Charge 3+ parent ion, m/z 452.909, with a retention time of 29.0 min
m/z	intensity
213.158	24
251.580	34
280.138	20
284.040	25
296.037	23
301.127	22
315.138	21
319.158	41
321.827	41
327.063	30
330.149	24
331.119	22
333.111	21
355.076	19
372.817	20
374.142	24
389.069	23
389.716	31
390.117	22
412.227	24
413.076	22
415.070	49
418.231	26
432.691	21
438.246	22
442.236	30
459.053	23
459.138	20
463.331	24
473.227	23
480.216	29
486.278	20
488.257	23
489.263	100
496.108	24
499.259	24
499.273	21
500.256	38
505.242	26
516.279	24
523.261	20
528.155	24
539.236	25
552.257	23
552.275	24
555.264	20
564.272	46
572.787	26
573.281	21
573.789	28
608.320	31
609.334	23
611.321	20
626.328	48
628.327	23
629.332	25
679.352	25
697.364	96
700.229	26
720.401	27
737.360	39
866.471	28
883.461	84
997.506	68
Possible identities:
1) VLFNSVAHAVGDK [0.90]
Monoisotopic mass: 1355.7197 Da; Intensity explained: 39%; Peptide ends: one end was not made by the enzyme; Order not shown by the fragments: S5-V6, G11-K13
Interpreted peaks:
| m/z | ion |
|---|---|
| 213.158 | b2 |
| 280.138 | int AHA |
| 319.158 | y3 |
| 389.716 | y8-H2O 2+ |
| 418.231 | y4 |
| 442.236 | y9 2+ |
| 489.263 | y5 |
| 499.259 | y10 2+ |
| 564.272 | y11-NH3 2+ |
| 572.787 | y11 2+ |
| 608.320 | y6-H2O |
| 626.328 | y6 |
| 629.332 | y12 2+ |
| 679.352 | y7-H2O |
| 697.364 | y7 |
| 883.461 | y9 |
| 997.506 | y10 |

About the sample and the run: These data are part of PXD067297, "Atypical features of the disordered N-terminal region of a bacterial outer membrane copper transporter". The sample was prepared from Caulobacter vibrioides NA1000. Cleavage enzyme: trypsin. These spectra were measured on timsTOF Pro.